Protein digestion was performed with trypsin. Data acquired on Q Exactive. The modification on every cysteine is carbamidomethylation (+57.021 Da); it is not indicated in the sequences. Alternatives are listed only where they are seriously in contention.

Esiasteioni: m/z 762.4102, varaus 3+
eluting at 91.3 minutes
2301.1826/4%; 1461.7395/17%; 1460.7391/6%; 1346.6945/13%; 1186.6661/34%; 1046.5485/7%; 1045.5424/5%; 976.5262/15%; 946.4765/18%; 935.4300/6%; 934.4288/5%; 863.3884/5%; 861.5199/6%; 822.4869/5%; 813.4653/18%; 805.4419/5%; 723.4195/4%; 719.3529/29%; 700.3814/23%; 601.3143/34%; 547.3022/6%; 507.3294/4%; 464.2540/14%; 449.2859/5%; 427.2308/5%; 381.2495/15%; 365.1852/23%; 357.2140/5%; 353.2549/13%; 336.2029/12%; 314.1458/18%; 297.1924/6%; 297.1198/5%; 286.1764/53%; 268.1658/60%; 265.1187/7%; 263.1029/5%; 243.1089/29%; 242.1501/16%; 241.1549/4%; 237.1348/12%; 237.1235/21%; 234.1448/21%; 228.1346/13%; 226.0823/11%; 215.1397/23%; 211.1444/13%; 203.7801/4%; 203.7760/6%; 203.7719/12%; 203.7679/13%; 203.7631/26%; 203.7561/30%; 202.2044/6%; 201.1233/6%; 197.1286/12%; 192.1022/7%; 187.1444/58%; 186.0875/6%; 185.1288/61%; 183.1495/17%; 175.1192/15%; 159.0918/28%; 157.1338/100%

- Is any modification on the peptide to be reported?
  No reportable modification.

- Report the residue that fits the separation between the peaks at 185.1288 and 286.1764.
  It works out to 101.0476, which fits threonine (T) (residue mass 101.0477).

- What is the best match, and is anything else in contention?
  - AITIANQLNCPLYIVHVMSK	firm, 99%

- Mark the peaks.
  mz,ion
157.13,a2
183.15,int. PL-CO
185.13,b2
186.09,int. AN
187.14,int. IT-CO
197.13,int. IT-H2O
211.14,int. PL
215.14,int. IT
228.13,int. LN
234.14,y2
237.13,int. VH
242.15,int. QL
243.11,int. NQ
268.17,b3-H2O
286.18,b3
314.15,int. ANQ
336.20,int. VHV
365.19,y3
381.25,b4-H2O
427.23,int. IANQ
449.29,int. IVHV
464.25,y4
601.31,y5
700.38,y6
723.42,int. PLYIVH
813.47,y7
976.53,y8
1186.67,y10
1346.69,y11
1460.74,y12

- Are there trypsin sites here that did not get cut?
  No site was missed.

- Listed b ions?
  b2 and b3.

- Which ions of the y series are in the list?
  y2, y3, y4, y5, y6, y7, y8, y10, y11 and y12.